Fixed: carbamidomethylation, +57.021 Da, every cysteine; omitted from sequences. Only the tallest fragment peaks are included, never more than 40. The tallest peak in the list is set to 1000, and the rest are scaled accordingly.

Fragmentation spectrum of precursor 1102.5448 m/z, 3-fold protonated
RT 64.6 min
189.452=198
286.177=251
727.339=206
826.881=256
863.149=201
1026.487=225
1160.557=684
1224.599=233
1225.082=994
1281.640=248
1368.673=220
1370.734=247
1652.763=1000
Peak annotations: {"286.18": "b3", "727.34": "b7-H2O", "826.88": "y14 2+", "1160.56": "y21 2+", "1224.60": "y23 2+", "1652.76": "y14"}
What it could be:
#1 ALTWDGTIGAPATVGEIPADMADKAEEYREK	60%
#2 something else	40%

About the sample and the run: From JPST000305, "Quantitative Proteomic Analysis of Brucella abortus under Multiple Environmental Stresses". The sample under study is from Brucella abortus. Experimental condition: strain: 104-M; material: cells. Digestion was done with trypsin. The instrument was Q Exactive.